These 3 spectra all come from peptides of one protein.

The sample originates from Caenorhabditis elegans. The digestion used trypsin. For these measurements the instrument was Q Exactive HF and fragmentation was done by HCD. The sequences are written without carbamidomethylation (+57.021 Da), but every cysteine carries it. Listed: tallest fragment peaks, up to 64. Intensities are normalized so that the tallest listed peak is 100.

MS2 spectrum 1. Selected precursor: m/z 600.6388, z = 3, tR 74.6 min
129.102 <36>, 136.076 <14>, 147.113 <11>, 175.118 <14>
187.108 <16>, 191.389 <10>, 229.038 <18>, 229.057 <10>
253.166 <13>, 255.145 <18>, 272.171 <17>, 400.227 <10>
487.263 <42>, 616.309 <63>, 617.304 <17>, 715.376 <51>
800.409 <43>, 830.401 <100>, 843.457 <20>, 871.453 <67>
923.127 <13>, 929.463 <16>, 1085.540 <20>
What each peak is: y1 = 175.118, b2-NH3 = 253.166, y2-NH3 = 255.145, y2 = 272.171, y3 = 400.227, y4 = 487.263, y5 = 616.309, y6 = 715.376, b8 = 800.409, y7 = 830.401, a9 = 843.457, b9 = 871.453, y8 = 929.463, b11 = 1085.540
Assignment: IRPASSMGAVDVESQPR
Confidence: 0.99
Other possibilities: none found

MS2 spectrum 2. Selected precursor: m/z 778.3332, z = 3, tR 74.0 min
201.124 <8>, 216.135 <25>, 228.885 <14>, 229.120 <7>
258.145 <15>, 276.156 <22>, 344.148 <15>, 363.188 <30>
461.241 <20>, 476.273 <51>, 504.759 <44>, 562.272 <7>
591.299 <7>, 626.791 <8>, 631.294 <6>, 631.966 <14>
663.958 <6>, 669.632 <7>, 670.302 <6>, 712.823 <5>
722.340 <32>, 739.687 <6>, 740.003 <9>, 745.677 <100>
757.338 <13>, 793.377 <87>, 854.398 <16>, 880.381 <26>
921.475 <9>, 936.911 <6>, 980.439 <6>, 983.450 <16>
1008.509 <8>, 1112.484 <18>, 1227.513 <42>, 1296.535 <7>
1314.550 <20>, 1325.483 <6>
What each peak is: a2 = 201.124, internal-SK = 216.135, b2 = 229.120, y2-H2O = 258.145, y2 = 276.156, b3 = 344.148, y3 = 363.188, y8^2 = 461.241, y4 = 476.273, y9^2 = 504.759, y10^2 = 562.272, y5 = 591.299, y11^2 = 626.791, y17^3 = 663.958, y6 = 722.340, p-H3PO4^3 = 745.677, b14-H3PO4^2 = 757.338, y7 = 793.377, b8-H3PO4 = 854.398, b16-H3PO4^2 = 880.381, y8 = 921.475, b17-H3PO4^2 = 936.911, b18-H3PO4^2 = 980.439, b9-H3PO4 = 983.450, y9 = 1008.509, b10-H3PO4 = 1112.484, b11-H3PO4 = 1227.513, b12-H3PO4 = 1314.550, b11 = 1325.483
Assignment: LDDVREGS[Phospho]EEDSKAMDISEK
Confidence: 0.99
Other possibilities: none found

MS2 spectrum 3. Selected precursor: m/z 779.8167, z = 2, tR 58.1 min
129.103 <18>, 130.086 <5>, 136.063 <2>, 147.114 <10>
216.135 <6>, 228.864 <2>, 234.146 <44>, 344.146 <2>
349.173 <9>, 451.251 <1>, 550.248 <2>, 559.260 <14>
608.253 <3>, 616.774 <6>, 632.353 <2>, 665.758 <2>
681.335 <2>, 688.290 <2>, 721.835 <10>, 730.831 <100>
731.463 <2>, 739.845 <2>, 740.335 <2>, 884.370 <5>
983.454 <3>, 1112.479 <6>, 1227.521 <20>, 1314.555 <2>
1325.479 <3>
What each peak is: y1-H2O = 129.103, y1-NH3 = 130.086, y1 = 147.114, y2-H2O = 216.135, y2 = 234.146, b3 = 344.146, y3 = 349.173, y10-H3PO4^2 = 559.260, y10^2 = 608.253, y11-H3PO4^2 = 616.774, y11^2 = 665.758, p-H3PO4^2 = 730.831, b9-H3PO4 = 983.454, b10-H3PO4 = 1112.479, b11-H3PO4 = 1227.521, b12-H3PO4 = 1314.555, b11 = 1325.479
Assignment: LDDVREGS[Phospho]EEDSK
Confidence: 0.99
Other possibilities: none found

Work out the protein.
Major facilitator superfamily (MFS) profile domain-containing protein (mct-6, O17328).

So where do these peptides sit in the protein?
IRPASSMGAVDVESQPR (262-278), LDDVREGSEEDSK (340-352), LDDVREGSEEDSKAMDISEK (340-359).

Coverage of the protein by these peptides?
The protein has 594 residues and they cover 37 of them (6%).